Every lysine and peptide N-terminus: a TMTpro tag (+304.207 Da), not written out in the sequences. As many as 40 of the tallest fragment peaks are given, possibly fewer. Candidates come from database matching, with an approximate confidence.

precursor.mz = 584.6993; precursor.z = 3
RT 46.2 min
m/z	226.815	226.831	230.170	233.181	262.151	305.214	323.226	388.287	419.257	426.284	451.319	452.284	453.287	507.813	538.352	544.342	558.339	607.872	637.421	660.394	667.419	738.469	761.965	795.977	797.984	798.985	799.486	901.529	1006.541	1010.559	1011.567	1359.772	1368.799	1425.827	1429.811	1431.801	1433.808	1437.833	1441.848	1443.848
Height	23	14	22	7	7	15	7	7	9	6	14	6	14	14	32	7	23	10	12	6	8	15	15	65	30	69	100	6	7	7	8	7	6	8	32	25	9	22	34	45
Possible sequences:
1. NKYTVSK, 99%
Theoretical neutral mass: 1751.0763 Da | Matched intensity: 21% | Bond coverage: 6 of 6 | Taxon: Bdellovibrio bacteriovorus | Observed mass: 1751.076 Da | Order taken from the database: none
Peak assignments:
305.214	whole tag
419.257	b1
426.284	b2^2
451.319	y1
507.813	b3^2
538.352	y2
558.339	b4^2
607.872	b5^2
637.421	y3
667.419	y6^2
738.469	y4
901.529	y5

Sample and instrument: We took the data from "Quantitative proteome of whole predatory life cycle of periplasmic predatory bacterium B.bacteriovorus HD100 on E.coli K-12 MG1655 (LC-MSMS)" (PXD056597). Source organism: Bdellovibrio bacteriovorus HD100. Conditions of this sample: strain: HD100 and K-12 MG1655; material: cell pellet; genotype: wild type; medium: Ca/HEPES buffer. Peptides were generated by digestion with trypsin. Measurements were performed with Orbitrap Fusion Lumos as the instrument.